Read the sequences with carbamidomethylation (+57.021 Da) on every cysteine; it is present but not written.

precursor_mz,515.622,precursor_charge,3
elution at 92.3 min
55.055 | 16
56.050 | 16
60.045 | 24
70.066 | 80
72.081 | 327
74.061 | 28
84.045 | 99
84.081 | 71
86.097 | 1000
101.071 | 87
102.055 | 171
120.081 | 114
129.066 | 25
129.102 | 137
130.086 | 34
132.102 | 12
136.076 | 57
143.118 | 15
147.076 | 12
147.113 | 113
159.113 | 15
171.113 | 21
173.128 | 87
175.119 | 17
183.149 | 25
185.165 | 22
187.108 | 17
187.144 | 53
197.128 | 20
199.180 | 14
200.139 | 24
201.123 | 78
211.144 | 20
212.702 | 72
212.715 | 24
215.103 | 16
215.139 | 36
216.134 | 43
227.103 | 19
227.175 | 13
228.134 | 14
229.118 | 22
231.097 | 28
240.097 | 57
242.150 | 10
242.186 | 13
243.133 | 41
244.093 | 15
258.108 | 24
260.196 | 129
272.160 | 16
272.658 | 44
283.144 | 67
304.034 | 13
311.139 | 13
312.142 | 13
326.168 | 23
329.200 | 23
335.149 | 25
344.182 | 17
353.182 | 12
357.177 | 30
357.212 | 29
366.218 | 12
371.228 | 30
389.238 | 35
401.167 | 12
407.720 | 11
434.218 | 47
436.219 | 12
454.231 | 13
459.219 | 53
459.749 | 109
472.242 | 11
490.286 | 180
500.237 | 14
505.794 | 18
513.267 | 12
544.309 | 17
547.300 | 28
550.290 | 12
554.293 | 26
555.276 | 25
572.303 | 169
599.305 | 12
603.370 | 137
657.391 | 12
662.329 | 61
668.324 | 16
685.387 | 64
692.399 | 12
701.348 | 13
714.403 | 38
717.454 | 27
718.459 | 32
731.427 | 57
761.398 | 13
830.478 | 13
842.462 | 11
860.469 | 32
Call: SKQDLLEQLTELK
Confidence: almost certain
Elemental formula: C67H117N17O24 | Source protein: Large subunit ribosomal protein L29 (CNAG_00771, J9VF13) | Species: Cryptococcus neoformans
Labelled peaks: 60.045 [a1], 74.061 [y1++], 84.045 [immonium E-H2O], 84.081 [immonium K-NH3], 86.097 [immonium L/I], 101.071 [immonium Q], 102.055 [immonium E], 129.102 [y1-H2O], 130.086 [y1-NH3], 147.113 [y1], 187.144 [internal LT-CO], 197.128 [internal LT-H2O], 199.180 [internal LL-CO], 201.123 [internal DL-CO], 215.139 [internal LT], 216.134 [b2], 227.175 [internal LL], 229.118 [internal DL], 231.097 [internal TE], 240.097 [internal EQ-H2O], 242.150 [internal QL], 242.186 [y2-H2O], 243.133 [internal LE], 244.093 [internal QD], 258.108 [internal EQ], 260.196 [y2], 326.168 [internal LTE-H2O], 344.182 [internal LTE], 357.177 [internal QDL], 357.212 [y6-H2O++], 366.218 [y6++], 371.228 [y3-H2O], 389.238 [y3], 407.720 [b7++], 459.219 [b4], 472.242 [internal EQLT], 490.286 [y4], 544.309 [a5], 554.293 [b5-H2O], 555.276 [b5-NH3], 572.303 [b5], 603.370 [y5], 657.391 [a6], 685.387 [b6], 714.403 [y6-NH3], 731.427 [y6], 842.462 [y7-H2O], 860.469 [y7]

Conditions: The sample originates from Cryptococcus neoformans VNI. The sample: strain: clinical isolate 2807 (VNI); material: cytoplasmic protein extract of yeast cells; medium: minimal medium. Digestion enzyme: trypsin. Acquisition was done on Q Exactive HF.